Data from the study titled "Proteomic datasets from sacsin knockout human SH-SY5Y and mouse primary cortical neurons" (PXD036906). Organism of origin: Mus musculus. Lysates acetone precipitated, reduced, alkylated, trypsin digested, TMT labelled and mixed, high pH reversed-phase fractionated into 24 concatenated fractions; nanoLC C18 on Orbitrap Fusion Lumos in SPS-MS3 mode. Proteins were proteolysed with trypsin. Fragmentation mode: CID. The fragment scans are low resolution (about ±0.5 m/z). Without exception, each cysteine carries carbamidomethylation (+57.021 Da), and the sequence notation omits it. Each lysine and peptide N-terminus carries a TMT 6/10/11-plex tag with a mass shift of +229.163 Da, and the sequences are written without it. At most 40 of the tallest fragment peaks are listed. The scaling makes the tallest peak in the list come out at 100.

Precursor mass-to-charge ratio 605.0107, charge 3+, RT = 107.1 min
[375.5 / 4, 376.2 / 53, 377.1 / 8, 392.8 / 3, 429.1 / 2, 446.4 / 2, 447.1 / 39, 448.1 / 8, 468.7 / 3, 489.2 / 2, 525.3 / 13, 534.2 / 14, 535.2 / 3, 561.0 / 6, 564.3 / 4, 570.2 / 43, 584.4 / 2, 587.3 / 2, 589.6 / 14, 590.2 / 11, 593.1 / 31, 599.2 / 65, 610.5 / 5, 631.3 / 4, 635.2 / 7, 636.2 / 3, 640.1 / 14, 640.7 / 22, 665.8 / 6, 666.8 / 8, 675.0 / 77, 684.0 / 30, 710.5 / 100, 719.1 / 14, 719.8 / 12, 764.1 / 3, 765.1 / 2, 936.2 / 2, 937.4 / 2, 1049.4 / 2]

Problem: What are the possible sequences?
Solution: ELSVMFIETSAK (confident)

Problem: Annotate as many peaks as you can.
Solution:
376.2: y1
377.1: y1 isotope
429.1: y2-H2O
447.1: y2
448.1: y2 isotope
468.7: b6(2+)
525.3: b7(2+)
534.2: y3
535.2: y3 isotope
589.6: b8(2+)
599.2: parent-H2O(3+)
631.3: b9-H2O(2+)
635.2: y4
636.2: y4 isotope
640.7: b9(2+)
675.0: b10-H2O(2+)
684.0: b10(2+)
710.5: b11-H2O(2+)
719.8: b11(2+)
764.1: y5
936.2: b6
1049.4: b7